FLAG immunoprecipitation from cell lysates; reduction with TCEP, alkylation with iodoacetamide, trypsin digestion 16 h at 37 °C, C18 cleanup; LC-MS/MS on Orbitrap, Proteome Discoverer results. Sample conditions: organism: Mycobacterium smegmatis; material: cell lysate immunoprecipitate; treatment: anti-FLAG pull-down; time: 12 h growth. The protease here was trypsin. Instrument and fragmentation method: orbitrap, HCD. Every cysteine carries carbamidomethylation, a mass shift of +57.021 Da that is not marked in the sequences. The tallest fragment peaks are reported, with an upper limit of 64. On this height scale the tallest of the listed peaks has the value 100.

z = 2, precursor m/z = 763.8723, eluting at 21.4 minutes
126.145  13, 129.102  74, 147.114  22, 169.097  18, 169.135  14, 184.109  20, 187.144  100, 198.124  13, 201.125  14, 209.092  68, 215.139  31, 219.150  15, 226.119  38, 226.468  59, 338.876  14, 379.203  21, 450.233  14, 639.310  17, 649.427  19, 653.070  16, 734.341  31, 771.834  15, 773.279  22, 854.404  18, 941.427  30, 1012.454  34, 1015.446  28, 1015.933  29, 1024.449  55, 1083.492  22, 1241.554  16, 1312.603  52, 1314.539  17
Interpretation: TIAGTAASSQETFDK
ID confidence: high, 99%
Molecular formula: C64H103N17O26 | Share of listed intensity explained: 43% | Cleavages seen: 8 of 14 | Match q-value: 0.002 | Neutral mass: 1525.730 Da | Specificity: one end was not made by the enzyme
Peak labels:
ion	m/z
y(1)	147.114
y(5)	639.310
y(7)	854.404
y(8)	941.427
y(9)	1012.454
y(10)	1083.492
y(12)	1241.554
y(13)	1312.603
b(2)	215.139
y(1)-H2O	129.102
a(2)	187.144